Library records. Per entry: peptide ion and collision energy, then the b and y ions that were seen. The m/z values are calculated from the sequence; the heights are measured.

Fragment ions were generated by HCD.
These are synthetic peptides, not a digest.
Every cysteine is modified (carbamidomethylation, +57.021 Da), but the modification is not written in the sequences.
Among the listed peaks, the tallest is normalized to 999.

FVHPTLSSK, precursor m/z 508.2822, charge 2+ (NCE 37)
m/z 147.113 (I 732) = y1
m/z 234.145 (I 197) = y2
m/z 247.144 (I 51) = b2
m/z 316.684 (I 58) = y6^2+
m/z 321.177 (I 351) = y3
m/z 384.203 (I 444) = b3
m/z 385.214 (I 433) = y7^2+
m/z 434.261 (I 184) = y4
m/z 535.309 (I 218) = y5
m/z 632.361 (I 999) = y6
m/z 769.420 (I 134) = y7
m/z 868.489 (I 108) = y8
m/z 869.452 (I 50) = b8

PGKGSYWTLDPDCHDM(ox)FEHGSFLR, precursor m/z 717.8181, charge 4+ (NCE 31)
m/z 155.081 (I 106) = b2
m/z 175.119 (I 151) = y1
m/z 283.176 (I 191) = b3
m/z 358.696 (I 110) = y6^2+
m/z 388.690 (I 95) = b7^2+
m/z 439.214 (I 132) = b8^2+
m/z 517.887 (I 126) = y12^3+
m/z 522.303 (I 65) = y4
m/z 553.269 (I 229) = b10^2+
m/z 570.269 (I 69) = y9^2+
m/z 579.325 (I 273) = y5
m/z 588.580 (I 724) = y14^3+
m/z 590.293 (I 114) = b6
m/z 601.796 (I 49) = b11^2+
m/z 626.923 (I 104) = y15^3+
m/z 627.782 (I 75) = y10^2+
m/z 716.384 (I 235) = y6
m/z 776.327 (I 259) = y12^2+
m/z 833.840 (I 77) = y13^2+
m/z 845.426 (I 66) = y7
m/z 877.420 (I 135) = b8
m/z 882.367 (I 999) = y14^2+
m/z 905.397 (I 64) = y22^3+
m/z 939.880 (I 173) = y15^2+
m/z 996.422 (I 119) = y16^2+
m/z 1105.531 (I 220) = b10

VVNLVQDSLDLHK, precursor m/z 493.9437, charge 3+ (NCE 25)
m/z 147.113 (I 296) = y1
m/z 199.144 (I 438) = b2
m/z 284.172 (I 120) = y2
m/z 313.187 (I 114) = b3
m/z 356.703 (I 60) = y6^2+
m/z 426.271 (I 114) = b4
m/z 478.246 (I 97) = y8^2+
m/z 512.283 (I 102) = y4
m/z 527.780 (I 391) = y9^2+
m/z 584.322 (I 208) = y10^2+
m/z 641.344 (I 999) = y11^2+
m/z 690.878 (I 247) = y12^2+
m/z 712.399 (I 151) = y6
m/z 827.426 (I 220) = y7
m/z 955.484 (I 322) = y8

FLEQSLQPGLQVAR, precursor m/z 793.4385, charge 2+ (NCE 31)
m/z 175.119 (I 34) = y1
m/z 246.156 (I 38) = y2
m/z 261.160 (I 148) = b2
m/z 345.224 (I 30) = y3
m/z 370.724 (I 10) = y7^2+
m/z 390.202 (I 66) = b3
m/z 473.283 (I 46) = y4
m/z 518.261 (I 34) = b4
m/z 598.841 (I 3) = y11^2+
m/z 605.293 (I 40) = b5
m/z 643.389 (I 40) = y6
m/z 663.362 (I 2) = y12^2+
m/z 718.377 (I 27) = b6
m/z 719.904 (I 1) = y13^2+
m/z 740.441 (I 999) = y7
m/z 846.436 (I 18) = b7
m/z 868.500 (I 264) = y8
m/z 943.488 (I 1) = b8
m/z 981.584 (I 146) = y9
m/z 1000.510 (I 2) = b9
m/z 1068.616 (I 214) = y10
m/z 1113.594 (I 2) = b10
m/z 1196.675 (I 87) = y11
m/z 1325.717 (I 75) = y12
m/z 1438.801 (I 1) = y13

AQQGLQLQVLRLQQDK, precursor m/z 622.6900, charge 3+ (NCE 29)
m/z 147.113 (I 217) = y1
m/z 200.103 (I 695) = b2
m/z 262.140 (I 36) = y2
m/z 328.162 (I 123) = b3
m/z 564.330 (I 119) = y9^2+
m/z 620.872 (I 212) = y10^2+
m/z 684.902 (I 228) = y11^2+
m/z 741.444 (I 157) = y12^2+
m/z 769.954 (I 962) = y13^2+
m/z 787.442 (I 48) = y6
m/z 833.984 (I 999) = y14^2+
m/z 900.526 (I 58) = y7
m/z 999.595 (I 115) = y8
m/z 1127.653 (I 67) = y9
m/z 1240.737 (I 52) = y10
m/z 1481.880 (I 36) = y12

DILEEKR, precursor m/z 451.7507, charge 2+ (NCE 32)
m/z 175.119 (I 160) = y1
m/z 229.118 (I 319) = b2
m/z 281.153 (I 10) = y4^2+
m/z 303.214 (I 242) = y2
m/z 337.695 (I 404) = y5^2+
m/z 342.202 (I 36) = b3
m/z 394.237 (I 65) = y6^2+
m/z 432.257 (I 220) = y3
m/z 471.245 (I 10) = b4
m/z 561.299 (I 548) = y4
m/z 600.288 (I 2) = b5
m/z 674.383 (I 999) = y5
m/z 787.467 (I 4) = y6

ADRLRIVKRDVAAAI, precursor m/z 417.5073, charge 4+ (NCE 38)
m/z 132.102 (I 873) = y1
m/z 187.071 (I 34) = b2
m/z 203.139 (I 121) = y2
m/z 306.682 (I 257) = b5^2+
m/z 343.172 (I 54) = b3
m/z 363.224 (I 19) = b6^2+
m/z 370.240 (I 106) = b9^3+
m/z 408.583 (I 999) = b10^3+
m/z 412.759 (I 20) = b7^2+
m/z 441.605 (I 303) = b11^3+
m/z 442.286 (I 51) = y12^3+
m/z 444.282 (I 52) = y5
m/z 465.284 (I 778) = b12^3+
m/z 476.806 (I 48) = b8^2+
m/z 488.963 (I 820) = b13^3+
m/z 512.642 (I 188) = b14^3+
m/z 554.857 (I 44) = b9^2+
m/z 612.370 (I 51) = b10^2+
m/z 661.904 (I 43) = b11^2+
m/z 662.925 (I 38) = y12^2+
m/z 697.423 (I 146) = b12^2+
m/z 715.410 (I 32) = y7
m/z 725.442 (I 21) = b6
m/z 732.942 (I 90) = b13^2+
m/z 824.510 (I 11) = b7

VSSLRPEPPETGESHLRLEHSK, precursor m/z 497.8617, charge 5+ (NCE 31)
m/z 147.113 (I 198) = y1
m/z 187.108 (I 79) = b2
m/z 234.145 (I 147) = y2
m/z 320.692 (I 169) = b6^2+
m/z 340.530 (I 83) = y8^3+
m/z 369.540 (I 225) = y9^3+
m/z 371.204 (I 131) = y3
m/z 385.214 (I 47) = b7^2+
m/z 385.219 (I 47) = y6^2+
m/z 431.562 (I 94) = y11^3+
m/z 433.740 (I 999) = b8^2+
m/z 441.761 (I 103) = y7^2+
m/z 465.244 (I 117) = y12^3+
m/z 482.267 (I 194) = b9^2+
m/z 510.291 (I 149) = y8^2+
m/z 540.609 (I 111) = y14^3+
m/z 546.788 (I 450) = b10^2+
m/z 553.807 (I 452) = y9^2+
m/z 597.312 (I 61) = b11^2+
m/z 618.328 (I 267) = y10^2+
m/z 625.822 (I 58) = b12^2+
m/z 646.839 (I 917) = y11^2+
m/z 697.363 (I 751) = y12^2+
m/z 700.359 (I 139) = y18^3+
m/z 705.699 (I 201) = b19^3+
m/z 761.884 (I 125) = y13^2+
m/z 769.420 (I 73) = b7
m/z 769.432 (I 73) = y6
m/z 810.410 (I 150) = y14^2+
m/z 866.473 (I 76) = b8

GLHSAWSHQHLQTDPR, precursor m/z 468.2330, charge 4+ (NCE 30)
m/z 171.113 (I 15) = b2
m/z 175.119 (I 63) = y1
m/z 244.627 (I 2) = y4^2+
m/z 272.172 (I 999) = y2
m/z 308.172 (I 50) = b3
m/z 326.664 (I 4) = b6^2+
m/z 365.198 (I 7) = y6^2+
m/z 370.180 (I 5) = b7^2+
m/z 377.860 (I 5) = y9^3+
m/z 381.181 (I 12) = b10^3+
m/z 387.199 (I 6) = y3
m/z 395.204 (I 12) = b4
m/z 406.871 (I 3) = y10^3+
m/z 418.876 (I 20) = b11^3+
m/z 438.709 (I 11) = b8^2+
m/z 461.562 (I 65) = b12^3+
m/z 466.241 (I 13) = b5
m/z 468.897 (I 32) = y11^3+
m/z 488.246 (I 26) = y4
m/z 495.244 (I 19) = b13^3+
m/z 497.757 (I 6) = y8^2+
m/z 502.738 (I 12) = b9^2+
m/z 521.587 (I 18) = y13^3+
m/z 533.587 (I 204) = b14^3+
m/z 566.286 (I 14) = y9^2+
m/z 567.273 (I 22) = y14^3+
m/z 571.268 (I 78) = b10^2+
m/z 609.802 (I 12) = y10^2+
m/z 616.305 (I 25) = y5
m/z 627.810 (I 28) = b11^2+
m/z 652.320 (I 8) = b6
m/z 691.839 (I 10) = b12^2+
m/z 702.842 (I 4) = y11^2+
m/z 729.389 (I 6) = y6
m/z 739.352 (I 7) = b7
m/z 742.363 (I 3) = b13^2+
m/z 1004.470 (I 10) = b9

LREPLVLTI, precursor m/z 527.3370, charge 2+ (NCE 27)
m/z 132.102 (I 155) = y1
m/z 233.150 (I 731) = y2
m/z 270.192 (I 13) = b2
m/z 305.190 (I 11) = b5^2+
m/z 346.234 (I 58) = y3
m/z 354.724 (I 83) = b6^2+
m/z 399.235 (I 23) = b3
m/z 411.266 (I 118) = b7^2+
m/z 445.302 (I 3) = y4
m/z 461.790 (I 231) = b8^2+
m/z 496.288 (I 8) = b4
m/z 609.372 (I 211) = b5
m/z 655.439 (I 3) = y6
m/z 708.440 (I 873) = b6
m/z 821.524 (I 999) = b7
m/z 922.572 (I 204) = b8
m/z 940.583 (I 5) = y8

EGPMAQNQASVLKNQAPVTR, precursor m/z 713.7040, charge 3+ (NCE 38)
m/z 175.119 (I 268) = y1
m/z 187.071 (I 131) = b2
m/z 236.648 (I 27) = y4^2+
m/z 276.167 (I 90) = y2
m/z 284.124 (I 229) = b3
m/z 375.235 (I 49) = y3
m/z 415.165 (I 25) = b4
m/z 457.264 (I 117) = y8^2+
m/z 472.288 (I 858) = y4
m/z 486.202 (I 38) = b5
m/z 513.806 (I 66) = y9^2+
m/z 543.325 (I 493) = y5
m/z 606.857 (I 82) = y11^2+
m/z 642.375 (I 43) = y12^2+
m/z 671.383 (I 322) = y6
m/z 706.404 (I 49) = y13^2+
m/z 763.426 (I 115) = y14^2+
m/z 785.426 (I 999) = y7
m/z 827.455 (I 43) = y15^2+
m/z 862.974 (I 110) = y16^2+
m/z 913.521 (I 608) = y8
m/z 928.494 (I 37) = y17^2+
m/z 1026.605 (I 517) = y9
m/z 1125.674 (I 162) = y10
m/z 1212.706 (I 384) = y11
m/z 1283.743 (I 266) = y12
m/z 1411.802 (I 60) = y13
m/z 1525.844 (I 50) = y14

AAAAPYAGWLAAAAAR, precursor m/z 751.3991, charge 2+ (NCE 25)
m/z 143.081 (I 34) = b2
m/z 175.119 (I 18) = y1
m/z 214.119 (I 320) = b3
m/z 246.156 (I 20) = y2
m/z 285.156 (I 286) = b4
m/z 317.193 (I 32) = y3
m/z 382.208 (I 25) = b5
m/z 388.230 (I 38) = y4
m/z 459.267 (I 51) = y5
m/z 530.305 (I 89) = y6
m/z 545.272 (I 49) = b6
m/z 560.799 (I 4) = y11^2+
m/z 609.325 (I 999) = y12^2+
m/z 616.309 (I 96) = b7
m/z 643.389 (I 87) = y7
m/z 644.844 (I 180) = y13^2+
m/z 673.330 (I 26) = b8
m/z 680.362 (I 25) = y14^2+
m/z 715.881 (I 6) = y15^2+
m/z 829.468 (I 49) = y8
m/z 859.410 (I 20) = b9
m/z 886.489 (I 192) = y9
m/z 957.526 (I 85) = y10
m/z 1043.531 (I 17) = b11
m/z 1114.568 (I 7) = b12
m/z 1120.590 (I 39) = y11
m/z 1185.605 (I 9) = b13
m/z 1217.643 (I 532) = y12
m/z 1256.642 (I 4) = b14
m/z 1288.680 (I 15) = y13
m/z 1327.679 (I 4) = b15
m/z 1359.717 (I 6) = y14

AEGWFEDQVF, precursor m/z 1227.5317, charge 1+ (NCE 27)
m/z 166.086 (I 64) = y1
m/z 201.087 (I 70) = b2
m/z 258.108 (I 152) = b3
m/z 265.155 (I 48) = y2
m/z 393.213 (I 46) = y3
m/z 444.188 (I 604) = b4
m/z 508.240 (I 46) = y4
m/z 591.256 (I 785) = b5
m/z 637.283 (I 60) = y5
m/z 720.299 (I 591) = b6
m/z 784.351 (I 166) = y6
m/z 835.326 (I 620) = b7
m/z 963.384 (I 999) = b8
m/z 970.430 (I 42) = y7
m/z 1062.453 (I 823) = b9

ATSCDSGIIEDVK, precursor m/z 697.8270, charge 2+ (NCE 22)
m/z 147.113 (I 119) = y1
m/z 173.092 (I 184) = b2
m/z 246.181 (I 150) = y2
m/z 361.208 (I 147) = y3
m/z 420.155 (I 57) = b4
m/z 490.251 (I 251) = y4
m/z 535.182 (I 119) = b5
m/z 568.269 (I 176) = y10^2+
m/z 603.335 (I 358) = y5
m/z 611.785 (I 999) = y11^2+
m/z 622.214 (I 49) = b6
m/z 662.308 (I 184) = y12^2+
m/z 679.235 (I 18) = b7
m/z 716.419 (I 68) = y6
m/z 773.440 (I 237) = y7
m/z 792.319 (I 139) = b8
m/z 860.472 (I 260) = y8
m/z 905.403 (I 95) = b9
m/z 975.499 (I 383) = y9
m/z 1034.446 (I 53) = b10
m/z 1135.530 (I 177) = y10
m/z 1149.473 (I 76) = b11
m/z 1222.562 (I 354) = y11
m/z 1248.541 (I 56) = b12